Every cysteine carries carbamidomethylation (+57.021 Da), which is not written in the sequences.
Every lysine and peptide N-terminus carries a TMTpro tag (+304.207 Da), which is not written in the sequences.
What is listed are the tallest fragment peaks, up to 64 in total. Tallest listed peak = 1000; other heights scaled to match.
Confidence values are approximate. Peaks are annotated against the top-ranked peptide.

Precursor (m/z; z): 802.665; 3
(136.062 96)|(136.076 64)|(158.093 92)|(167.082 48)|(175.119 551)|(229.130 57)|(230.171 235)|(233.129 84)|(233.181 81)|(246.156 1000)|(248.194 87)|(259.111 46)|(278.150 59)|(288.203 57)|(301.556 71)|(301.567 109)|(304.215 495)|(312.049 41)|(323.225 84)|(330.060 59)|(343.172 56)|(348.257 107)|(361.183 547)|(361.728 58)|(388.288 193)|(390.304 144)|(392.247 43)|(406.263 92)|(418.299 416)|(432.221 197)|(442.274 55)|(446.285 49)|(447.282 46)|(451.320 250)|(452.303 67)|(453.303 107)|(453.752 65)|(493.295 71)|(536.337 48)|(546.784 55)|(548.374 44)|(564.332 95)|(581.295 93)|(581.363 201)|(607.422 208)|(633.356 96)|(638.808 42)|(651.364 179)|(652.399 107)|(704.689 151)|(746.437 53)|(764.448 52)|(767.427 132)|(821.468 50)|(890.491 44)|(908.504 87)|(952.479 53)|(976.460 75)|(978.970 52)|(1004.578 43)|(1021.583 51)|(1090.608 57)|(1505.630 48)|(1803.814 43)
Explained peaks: 175.119 -> y1 +R; 607.422 -> y2 +K; 304.215 -> y2++; 361.728 -> y3++ +D; 418.299 -> b1 +L; 581.363 -> b2 +Y; 652.399 -> b3 +A; 767.427 -> b4 +D; 158.093 -> y1-NH3; 453.752 -> y5-H3PO4++; 546.784 -> y7-H3PO4++; 390.304 -> a1; 136.076 -> immonium Y
Ranked matches:
1. LYADS[Phospho]DS[Phospho]GEDS[Phospho]DKR [95%]
Formula: C78[13C]14H149N20[15N]4O44P3
Monoisotopic mass: 2404.9723 Da
Share of listed intensity explained: 32%
Cleavages seen: 7 of 13
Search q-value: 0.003
Protein: Kinesin-like protein KIF1C (Kif1c, O35071)
Protein positions: 670-683
Organism: Mus musculus

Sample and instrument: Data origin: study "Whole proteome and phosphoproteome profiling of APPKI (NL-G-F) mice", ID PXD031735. Sample organism: Mus musculus. Brain proteome and phosphoproteome of APP knock-in (NL-G-F) mice were profiled with TMT labelling and compared with wild type controls to understand molecular changes in amyloid pathology. The sample: material: brain. Protein digestion was performed with trypsin. The instrument in this experiment was Q Exactive HF; ions were fragmented by HCD.